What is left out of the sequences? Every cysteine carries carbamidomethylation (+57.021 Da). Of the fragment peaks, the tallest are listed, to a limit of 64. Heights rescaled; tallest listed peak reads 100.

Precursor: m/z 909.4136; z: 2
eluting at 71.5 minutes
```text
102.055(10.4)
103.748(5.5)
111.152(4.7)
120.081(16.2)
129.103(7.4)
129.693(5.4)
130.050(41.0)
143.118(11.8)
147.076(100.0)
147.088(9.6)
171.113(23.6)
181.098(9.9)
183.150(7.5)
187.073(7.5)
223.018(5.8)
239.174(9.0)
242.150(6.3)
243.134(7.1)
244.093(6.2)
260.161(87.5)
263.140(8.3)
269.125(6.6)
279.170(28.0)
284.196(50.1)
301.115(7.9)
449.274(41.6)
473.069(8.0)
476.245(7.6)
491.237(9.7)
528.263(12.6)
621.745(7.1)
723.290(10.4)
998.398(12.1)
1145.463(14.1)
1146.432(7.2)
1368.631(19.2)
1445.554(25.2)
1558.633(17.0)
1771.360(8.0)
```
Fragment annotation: 147.076 y1 +Q, 260.161 y2 +I, 187.073 b2 +DA, 998.398 b9, 1145.463 b10 +F, 1445.554 b13 +NEG, 723.290 b13 2+, 1558.633 b14 +I, 130.050 y1-NH3, 242.150 y2-H2O, 243.134 y2-NH3, 621.745 b11-NH3 2+, 143.118 internal-GI-CO, 171.113 internal-GI, 244.093 internal-NE, 284.196 internal-GII, 301.115 internal-NEG, 102.055 imm. E, 120.081 imm. F
Shortlist:
1) DATEVTHEDFNEGIIQ: 0.90
Elemental formula: C77H116N20O31; Monoisotopic mass: 1816.8115 Da; Backbone bonds with an ion: 6 of 15; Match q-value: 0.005; Taxon: Marchantia polymorpha; Measured neutral mass: 1816.813 Da; Termini: one end was not made by the enzyme; Residues whose order the peaks leave open: D1-A2, T3-D9, N11-G13

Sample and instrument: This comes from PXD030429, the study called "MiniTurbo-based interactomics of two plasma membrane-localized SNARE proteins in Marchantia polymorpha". Species of origin: Marchantia polymorpha. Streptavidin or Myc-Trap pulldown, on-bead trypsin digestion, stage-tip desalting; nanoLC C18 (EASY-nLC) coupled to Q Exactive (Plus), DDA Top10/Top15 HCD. Enzyme used for proteolysis: trypsin. Measured on Q Exactive (HCD).